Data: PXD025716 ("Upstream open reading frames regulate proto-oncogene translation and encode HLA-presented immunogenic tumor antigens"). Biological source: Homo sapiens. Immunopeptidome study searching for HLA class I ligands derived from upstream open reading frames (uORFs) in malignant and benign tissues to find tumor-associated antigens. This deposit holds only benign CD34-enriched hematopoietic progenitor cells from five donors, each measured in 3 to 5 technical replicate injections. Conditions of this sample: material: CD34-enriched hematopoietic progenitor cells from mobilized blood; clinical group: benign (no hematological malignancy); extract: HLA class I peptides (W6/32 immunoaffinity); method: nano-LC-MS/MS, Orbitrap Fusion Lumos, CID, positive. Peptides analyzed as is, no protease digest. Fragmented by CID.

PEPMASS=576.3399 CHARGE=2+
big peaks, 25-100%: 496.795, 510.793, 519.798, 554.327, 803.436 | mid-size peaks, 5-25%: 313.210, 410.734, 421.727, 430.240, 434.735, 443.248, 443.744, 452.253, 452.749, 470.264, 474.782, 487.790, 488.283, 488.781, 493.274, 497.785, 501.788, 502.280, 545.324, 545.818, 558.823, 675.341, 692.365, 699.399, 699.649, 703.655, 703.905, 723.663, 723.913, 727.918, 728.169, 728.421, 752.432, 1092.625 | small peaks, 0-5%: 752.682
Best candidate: RRFTMKTVL
Match confidence: almost certain, 99%
Runners-up: n/a
Modifications: none | Molecular formula: C51H90N16O12S | Calculated mass: 1150.6645 Da | Precursor error: +0.7 ppm | Matched intensity: 32% | Observed mass: 1150.665 Da
Peak labels: b2 = 313.210, b6++ = 410.734, b3-NH3 = 443.248, b7-H2O++ = 452.253, b7-NH3++ = 452.749, b8-H2O++ = 501.788, b8-NH3++ = 502.280, b8++ = 510.793, b5-NH3 = 675.341, b5 = 692.365, b6-NH3 = 803.436